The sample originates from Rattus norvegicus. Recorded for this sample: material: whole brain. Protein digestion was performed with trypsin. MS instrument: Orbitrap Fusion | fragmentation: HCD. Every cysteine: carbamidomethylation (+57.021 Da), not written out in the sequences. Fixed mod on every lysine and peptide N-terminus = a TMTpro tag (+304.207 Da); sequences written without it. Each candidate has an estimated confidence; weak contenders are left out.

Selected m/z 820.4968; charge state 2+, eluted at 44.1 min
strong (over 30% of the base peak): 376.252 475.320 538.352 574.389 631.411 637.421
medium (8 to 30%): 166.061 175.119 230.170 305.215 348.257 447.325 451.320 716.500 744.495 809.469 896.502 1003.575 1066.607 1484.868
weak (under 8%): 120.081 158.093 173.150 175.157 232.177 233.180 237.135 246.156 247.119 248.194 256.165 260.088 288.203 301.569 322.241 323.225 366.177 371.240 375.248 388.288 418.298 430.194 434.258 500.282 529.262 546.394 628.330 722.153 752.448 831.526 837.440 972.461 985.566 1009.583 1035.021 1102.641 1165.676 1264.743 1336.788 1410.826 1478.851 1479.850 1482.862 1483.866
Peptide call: AVVGLSGDVSK
Match confidence: secure
Elemental formula: C60[13C]14H128N14[15N]4O22
Precursor error: -0.7 ppm
Matched intensity: 76%
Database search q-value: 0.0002
Peak assignments:
int VVG 256.165
int SGD 260.088
tag ion 305.215
a1 348.257
b1 376.252
a2 447.325
y1 451.320
b2 475.320
y2 538.352
a3 546.394
b3 574.389
b4 631.411
y3 637.421
a5 716.500
b5 744.495
y4 752.448
y5 809.469
b6 831.526
y6 896.502
b8-H2O 985.566
b8 1003.575
y7 1009.583
y8 1066.607
b9 1102.641
y9 1165.676
y10 1264.743